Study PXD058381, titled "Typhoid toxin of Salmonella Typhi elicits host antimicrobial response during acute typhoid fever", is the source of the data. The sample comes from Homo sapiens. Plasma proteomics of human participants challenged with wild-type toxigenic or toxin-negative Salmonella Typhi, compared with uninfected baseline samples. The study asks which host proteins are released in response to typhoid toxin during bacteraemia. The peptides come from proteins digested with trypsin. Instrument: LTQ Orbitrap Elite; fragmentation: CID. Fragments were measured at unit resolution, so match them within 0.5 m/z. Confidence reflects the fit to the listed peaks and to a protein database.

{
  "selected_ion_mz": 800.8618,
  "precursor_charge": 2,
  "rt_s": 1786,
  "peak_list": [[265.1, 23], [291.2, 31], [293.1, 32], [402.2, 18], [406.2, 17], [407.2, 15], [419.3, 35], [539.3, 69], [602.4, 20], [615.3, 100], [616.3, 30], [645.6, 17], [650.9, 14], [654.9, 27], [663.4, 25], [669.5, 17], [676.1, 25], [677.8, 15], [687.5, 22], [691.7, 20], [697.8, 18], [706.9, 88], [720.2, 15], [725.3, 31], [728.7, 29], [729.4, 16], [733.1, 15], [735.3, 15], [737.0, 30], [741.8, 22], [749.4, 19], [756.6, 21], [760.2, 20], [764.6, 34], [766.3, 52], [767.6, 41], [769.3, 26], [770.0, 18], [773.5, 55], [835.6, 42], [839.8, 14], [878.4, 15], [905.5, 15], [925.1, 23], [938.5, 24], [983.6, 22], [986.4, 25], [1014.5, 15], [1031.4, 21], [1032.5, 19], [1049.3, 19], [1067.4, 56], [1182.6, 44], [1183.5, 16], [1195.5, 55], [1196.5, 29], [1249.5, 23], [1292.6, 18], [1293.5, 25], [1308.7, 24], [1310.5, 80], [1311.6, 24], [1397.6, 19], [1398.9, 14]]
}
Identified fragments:
291.2: y3 +SGK
419.3: y4 +Q
615.3: y6 +PV
766.3: y7 +C[Trioxidation]
938.5: y9 +GD
1067.4: y10 +E
1195.5: y11 +K
1308.7: y12 +I
654.9: y12^2
293.1: b2 +YE
406.2: b3 +I
663.4: b5 +KE
986.4: b8 +GDC[Trioxidation]
1182.6: b10 +PV
1310.5: b11 +Q
1397.6: b12 +S
402.2: y4-NH3
1292.6: b11-H2O
1293.5: b11-NH3
265.1: a2
616.3: y6 isotope
1183.5: b10 isotope
1196.5: y11 isotope
1311.6: b11 isotope
Proposed sequence: YEIKEGDC[Trioxidation]PVQSGK, probability 90%
Molecular formula: C66H105N17O27S | Calculated monoisotopic mass: 1599.7087 Da | Mass error: +0.2 ppm | Intensity explained: 46% | Bonds covered: 9 of 13 | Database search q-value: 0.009 | Source protein: Kininogen-1 (KNG1, P01042) | Location: 76-89 | Species: Homo sapiens | Precursor neutral mass: 1599.709 Da | Order taken from the database: Y1-E2, G6-D7, P9-V10, G13-K14